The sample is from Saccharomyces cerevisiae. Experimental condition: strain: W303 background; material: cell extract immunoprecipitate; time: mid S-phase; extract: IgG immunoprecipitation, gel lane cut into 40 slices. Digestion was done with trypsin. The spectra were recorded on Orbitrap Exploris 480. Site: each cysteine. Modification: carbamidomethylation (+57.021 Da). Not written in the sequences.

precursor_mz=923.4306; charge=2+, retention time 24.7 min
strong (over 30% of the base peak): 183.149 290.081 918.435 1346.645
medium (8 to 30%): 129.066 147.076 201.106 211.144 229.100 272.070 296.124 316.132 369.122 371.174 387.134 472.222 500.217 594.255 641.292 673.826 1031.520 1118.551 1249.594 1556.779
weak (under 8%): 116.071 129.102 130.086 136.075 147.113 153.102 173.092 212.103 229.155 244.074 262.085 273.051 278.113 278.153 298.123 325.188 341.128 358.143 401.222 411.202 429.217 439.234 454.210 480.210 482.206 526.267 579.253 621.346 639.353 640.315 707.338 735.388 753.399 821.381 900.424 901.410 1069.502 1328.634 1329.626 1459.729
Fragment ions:
- 147.11: y1
- 278.15: y2
- 480.21: y4
- 594.26: y5
- 707.34: y6
- 821.38: y7
- 918.44: y8
- 1031.52: y9
- 1118.55: y10
- 1249.59: y11
- 1346.65: y12
- 673.83: y12^2
- 1459.73: y13
- 1556.78: y14
- 290.08: b2
- 387.13: b3
- 500.22: b4
- 129.10: y1-18
- 130.09: y1-17
- 900.42: y8-18
- 901.41: y8-17
- 1328.63: y12-18
- 1329.63: y12-17
- 272.07: b2-18
- 369.12: b3-18
- 482.21: b4-18
- 262.09: a2
- 472.22: a4
- 183.15: int. PL-28
- 201.11: int. PM-28
- 211.14: int. PL
- 212.10: int. PN
- 229.10: int. PM
- 298.12: int. PMS-18
- 316.13: int. PMS
- 325.19: int. LPN
- 371.17: int. CPL
- 429.22: int. LPMS
- 439.23: int. PLPM
- 526.27: int. PLPMS
- 639.35: int. PLPMSL
- 640.32: int. PMSLPN
- 641.29: int. PNINSD
Ranked matches: {"ECPLPMSLPNINSDMK": 0.99}
Modifications: only the fixed ones; Molecular formula: C77H128N20O26S3; Precursor error: -0.2 ppm; Protein match: DNA polymerase alpha-binding protein (CTF4, Q01454); Position in protein: 654-669; Organism: Saccharomyces cerevisiae; Observed mass: 1844.847 Da; Residues the ladder does not order: E1-C2, S13-D14